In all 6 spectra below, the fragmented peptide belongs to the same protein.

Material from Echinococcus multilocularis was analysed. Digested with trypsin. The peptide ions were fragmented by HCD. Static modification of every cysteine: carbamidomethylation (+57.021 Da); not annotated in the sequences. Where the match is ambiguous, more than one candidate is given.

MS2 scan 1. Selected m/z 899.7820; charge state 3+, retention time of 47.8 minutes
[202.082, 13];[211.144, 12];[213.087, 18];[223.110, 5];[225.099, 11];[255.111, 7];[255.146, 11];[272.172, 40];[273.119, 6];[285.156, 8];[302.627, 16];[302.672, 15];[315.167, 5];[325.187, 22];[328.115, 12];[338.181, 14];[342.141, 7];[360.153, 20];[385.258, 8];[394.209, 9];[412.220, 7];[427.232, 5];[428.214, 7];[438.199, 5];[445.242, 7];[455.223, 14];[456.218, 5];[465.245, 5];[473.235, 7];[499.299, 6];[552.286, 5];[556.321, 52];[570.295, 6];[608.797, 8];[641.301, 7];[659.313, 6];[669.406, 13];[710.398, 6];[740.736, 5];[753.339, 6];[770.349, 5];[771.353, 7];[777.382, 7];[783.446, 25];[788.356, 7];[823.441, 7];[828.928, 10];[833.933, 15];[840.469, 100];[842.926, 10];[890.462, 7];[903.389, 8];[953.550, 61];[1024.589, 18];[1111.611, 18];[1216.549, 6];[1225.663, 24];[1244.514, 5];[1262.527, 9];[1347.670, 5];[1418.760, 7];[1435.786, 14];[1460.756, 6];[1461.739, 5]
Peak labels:
  272.172 y_2 +PR
  385.258 y_3 +L
  499.299 y_4 +N
  556.321 y_5 +G
  669.406 y_6 +I
  783.446 y_7 +N
  840.469 y_8 +G
  953.550 y_9 +I
  1024.589 y_10 +A
  1111.611 y_11 +S
  1225.663 y_12 +N
  1435.786 y_14 +PL
  273.119 b_3 +GTN
  360.153 b_4 +S
  473.235 b_5 +L
  659.313 b_6 +W
  788.356 b_7 +E
  903.389 b_8 +D
  1262.527 b_11 +PDF
  255.146 y_2-17
  823.441 y_8-17
  412.220 y_8-17^2
  1418.760 y_14-17
  255.111 b_3-18
  342.141 b_4-18
  455.223 b_5-18
  641.301 b_6-18
  770.349 b_7-18
  1244.514 b_11-18
  445.242 a_5
  202.082 int(NS)
  211.144 int(PL)
  213.087 int(DP)
  285.156 int(IGN)
  315.167 int(NSL)
  325.187 int(PLN)
  328.115 int(DPD)
  570.295 int(PDFPL)
Assignment: GTNSLWEDPDFPLNSAIGNIGNLPR
Certainty: 99%
Other possibilities: none close

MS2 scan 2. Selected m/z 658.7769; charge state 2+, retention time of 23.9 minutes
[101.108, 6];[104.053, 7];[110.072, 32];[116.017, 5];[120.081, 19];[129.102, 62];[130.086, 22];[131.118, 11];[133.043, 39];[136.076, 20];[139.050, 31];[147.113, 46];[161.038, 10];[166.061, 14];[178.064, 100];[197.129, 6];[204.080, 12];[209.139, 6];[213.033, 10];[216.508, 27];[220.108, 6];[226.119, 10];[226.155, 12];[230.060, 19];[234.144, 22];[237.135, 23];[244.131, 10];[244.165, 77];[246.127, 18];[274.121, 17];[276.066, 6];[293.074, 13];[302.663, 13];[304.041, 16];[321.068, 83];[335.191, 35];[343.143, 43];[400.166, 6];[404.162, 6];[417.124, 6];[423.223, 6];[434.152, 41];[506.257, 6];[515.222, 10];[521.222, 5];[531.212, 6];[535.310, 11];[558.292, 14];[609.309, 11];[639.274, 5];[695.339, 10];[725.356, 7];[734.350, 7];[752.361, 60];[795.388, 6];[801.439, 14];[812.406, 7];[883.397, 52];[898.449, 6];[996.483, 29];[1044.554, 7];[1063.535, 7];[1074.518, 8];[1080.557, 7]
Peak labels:
  147.113 y_1 +K
  234.144 y_2 +S
  335.191 y_3 +T
  535.310 y_5 +SI
  695.339 y_6 +C
  752.361 y_7 +G
  883.397 y_8 +M
  996.483 y_9 +L
  321.068 b_2 +CC
  434.152 b_3 +L
  129.102 y_1-18
  130.086 y_1-17
  734.350 y_7-18
  133.043 a_1
  293.074 a_2
  101.108 imm K
  104.053 imm M
Assignment: CCLMGCSITSK
Certainty: 99%
Other possibilities: none close

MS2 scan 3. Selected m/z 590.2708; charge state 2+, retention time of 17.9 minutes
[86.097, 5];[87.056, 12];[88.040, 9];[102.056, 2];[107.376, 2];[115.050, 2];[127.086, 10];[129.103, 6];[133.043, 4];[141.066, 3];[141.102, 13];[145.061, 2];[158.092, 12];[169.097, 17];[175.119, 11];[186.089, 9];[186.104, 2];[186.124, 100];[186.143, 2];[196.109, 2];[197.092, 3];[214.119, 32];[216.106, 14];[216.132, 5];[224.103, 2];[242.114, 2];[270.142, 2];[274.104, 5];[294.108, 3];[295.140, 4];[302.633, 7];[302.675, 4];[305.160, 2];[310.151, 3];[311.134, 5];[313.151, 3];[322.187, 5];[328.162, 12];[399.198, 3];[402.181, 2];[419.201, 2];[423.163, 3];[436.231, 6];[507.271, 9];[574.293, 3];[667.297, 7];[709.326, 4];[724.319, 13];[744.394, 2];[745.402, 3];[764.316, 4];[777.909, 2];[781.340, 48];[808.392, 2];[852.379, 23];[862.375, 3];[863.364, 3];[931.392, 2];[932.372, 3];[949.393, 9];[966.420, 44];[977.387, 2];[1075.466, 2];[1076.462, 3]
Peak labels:
  175.119 y_1 +R
  322.187 y_2 +F
  436.231 y_3 +N
  507.271 y_4 +A
  667.297 y_5 +C
  724.319 y_6 +G
  781.340 y_7 +G
  852.379 y_8 +A
  966.420 y_9 +N
  214.119 b_2 +NV
  328.162 b_3 +N
  399.198 b_4 +A
  158.092 y_1-17
  305.160 y_2-17
  419.201 y_3-17
  764.316 y_7-17
  949.393 y_9-17
  196.109 b_2-18
  197.092 b_2-17
  310.151 b_3-18
  311.134 b_3-17
  87.056 a_1
  186.124 a_2
  115.050 int(GG)
  186.089 int(NA)
  133.043 imm C(cam)
Assignment: NVNAGGCANFR
Certainty: 99%
Other possibilities: none close

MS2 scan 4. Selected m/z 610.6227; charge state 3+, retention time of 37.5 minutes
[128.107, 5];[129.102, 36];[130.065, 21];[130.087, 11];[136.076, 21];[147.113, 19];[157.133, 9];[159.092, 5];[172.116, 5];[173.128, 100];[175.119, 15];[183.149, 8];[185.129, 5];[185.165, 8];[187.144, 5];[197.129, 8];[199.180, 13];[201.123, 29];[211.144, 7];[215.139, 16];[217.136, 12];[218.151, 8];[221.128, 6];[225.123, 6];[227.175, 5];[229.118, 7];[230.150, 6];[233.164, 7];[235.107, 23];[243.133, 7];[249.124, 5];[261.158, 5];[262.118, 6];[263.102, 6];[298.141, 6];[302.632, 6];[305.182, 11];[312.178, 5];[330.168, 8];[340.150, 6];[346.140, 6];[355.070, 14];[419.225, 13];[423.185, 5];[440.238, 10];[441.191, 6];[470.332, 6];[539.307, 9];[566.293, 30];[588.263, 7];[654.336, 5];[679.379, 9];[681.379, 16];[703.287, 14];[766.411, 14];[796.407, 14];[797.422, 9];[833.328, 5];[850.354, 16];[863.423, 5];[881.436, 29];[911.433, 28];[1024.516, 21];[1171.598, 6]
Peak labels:
  147.113 y_1 +K
  218.151 y_2 +A
  305.182 y_3 +S
  419.225 y_4 +N
  566.293 y_5 +F
  679.379 y_6 +L
  766.411 y_7 +S
  881.436 y_8 +D
  230.150 b_2 +TK
  588.263 b_5 +NED
  703.287 b_6 +D
  850.354 b_7 +F
  129.102 y_1-18
  130.087 y_1-17
  201.123 y_2-17
  863.423 y_8-18
  833.328 b_7-17
Assignment: TKNEDDFVDSLFNSAK
Certainty: 99%
Other possibilities: none close
Likely interfering peptide: TVELDTFLDDAAVQHR/3 at m/z 610.64, with y_1 175.119, y_2 312.178, b_3 330.168, y_3 440.238, y_4 539.307, y_6 681.379, y_7 796.407, y_8 911.433, y_9 1024.516

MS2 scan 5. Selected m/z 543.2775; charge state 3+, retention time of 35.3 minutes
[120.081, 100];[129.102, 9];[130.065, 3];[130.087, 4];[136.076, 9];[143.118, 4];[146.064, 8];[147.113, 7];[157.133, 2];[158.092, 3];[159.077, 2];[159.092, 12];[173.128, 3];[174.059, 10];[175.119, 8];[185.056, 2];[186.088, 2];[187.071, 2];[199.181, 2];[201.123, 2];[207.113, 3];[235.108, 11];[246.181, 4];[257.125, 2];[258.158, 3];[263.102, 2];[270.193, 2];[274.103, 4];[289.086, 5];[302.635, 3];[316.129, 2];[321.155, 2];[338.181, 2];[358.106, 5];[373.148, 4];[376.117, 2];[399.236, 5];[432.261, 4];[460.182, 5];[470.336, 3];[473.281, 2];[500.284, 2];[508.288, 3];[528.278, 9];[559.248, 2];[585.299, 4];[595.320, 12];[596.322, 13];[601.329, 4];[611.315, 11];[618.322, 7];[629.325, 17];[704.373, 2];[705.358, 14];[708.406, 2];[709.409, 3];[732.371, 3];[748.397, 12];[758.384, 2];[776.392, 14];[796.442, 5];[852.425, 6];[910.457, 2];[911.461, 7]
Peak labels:
  147.113 y_1 +K
  246.181 y_2 +V
  432.261 y_3 +W
  618.322 y_5 +GE
  705.358 y_6 +S
  852.425 y_7 +F
  270.193 b_2 +RL
  399.236 b_3 +E
  528.278 b_4 +E
  629.325 b_5 +T
  776.392 b_6 +F
  129.102 y_1-18
  130.087 y_1-17
  611.315 b_5-18
  758.384 b_6-18
  500.284 a_4
  601.329 a_5
  748.397 a_6
  159.077 int(GE-28)
  187.071 int(GE)
  207.113 int(FS-28)
  235.108 int(FS)
  274.103 int(SGE)
  316.129 int(EW)
  373.148 int(GEW)
  460.182 int(SGEW)
  120.081 imm F
  159.092 imm W
Assignment: RLEETFFSGEWVK
Certainty: 99%
Other possibilities: none close

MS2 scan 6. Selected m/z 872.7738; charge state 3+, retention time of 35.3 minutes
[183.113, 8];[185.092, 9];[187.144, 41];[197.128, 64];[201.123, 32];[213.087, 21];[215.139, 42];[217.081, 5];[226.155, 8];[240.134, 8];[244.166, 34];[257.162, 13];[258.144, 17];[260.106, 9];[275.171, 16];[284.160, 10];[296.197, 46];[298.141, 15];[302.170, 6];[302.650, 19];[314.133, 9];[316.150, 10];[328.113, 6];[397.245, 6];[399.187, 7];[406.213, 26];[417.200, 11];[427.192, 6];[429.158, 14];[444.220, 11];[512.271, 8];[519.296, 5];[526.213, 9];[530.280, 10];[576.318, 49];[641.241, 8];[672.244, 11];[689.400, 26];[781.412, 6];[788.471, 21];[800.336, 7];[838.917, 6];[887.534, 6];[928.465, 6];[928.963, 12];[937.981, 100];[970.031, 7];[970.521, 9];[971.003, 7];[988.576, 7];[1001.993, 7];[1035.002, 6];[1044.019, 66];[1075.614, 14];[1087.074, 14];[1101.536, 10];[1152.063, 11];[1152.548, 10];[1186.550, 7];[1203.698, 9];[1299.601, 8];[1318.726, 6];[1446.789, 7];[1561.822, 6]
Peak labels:
  275.171 y_2 +QK
  406.213 y_3 +M
  519.296 y_4 +L
  576.318 y_5 +G
  689.400 y_6 +I
  788.471 y_7 +V
  887.534 y_8 +V
  988.576 y_9 +T
  1075.614 y_10 +S
  1203.698 y_11 +K
  1318.726 y_12 +D
  1446.789 y_13 +Q
  1561.822 y_14 +D
  781.412 y_14^2
  838.917 y_15^2 +D
  937.981 y_17^2 +PT
  1044.019 y_19^2 +PD
  1101.536 y_20^2 +D
  1152.063 y_21^2 +T
  215.139 b_2 +IT
  530.280 b_5 +VTD
  257.162 y_2-18
  258.144 y_2-17
  928.963 y_17-18^2
  1035.002 y_19-18^2
  197.128 b_2-18
  296.197 b_3-18
  397.245 b_4-18
  512.271 b_5-18
  187.144 a_2
  183.113 int(TV-18)
  185.092 int(DP-28)
  201.123 int(TV)
  213.087 int(DP)
  217.081 int(TD)
  260.106 int(MQ)
  284.160 int(TVT-18)
  298.141 int(VTD-18)
  302.170 int(TVT)
  314.133 int(TDP)
  316.150 int(VTD)
  328.113 int(DPD)
  417.200 int(TVTD)
  429.158 int(TDPD)
  526.213 int(PDPTD)
  641.241 int(PDPTDD)
  672.244 int(PTDDQD)
Assignment: ITVTDPDPTDDQDKSTVVIGLMQK
Certainty: 99%
Other possibilities: none close

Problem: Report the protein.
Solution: Calpain (EmuJ_000719700, A0A068YBR8).

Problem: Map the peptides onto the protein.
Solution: GTNSLWEDPDFPLNSAIGNIGNLPR (93-117), CCLMGCSITSK (284-294), RLEETFFSGEWVK (407-419), NVNAGGCANFR (420-430), ITVTDPDPTDDQDKSTVVIGLMQK (441-464), TKNEDDFVDSLFNSAK (578-593).

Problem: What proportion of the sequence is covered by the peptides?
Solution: They cover 100 of 754 residues (13%).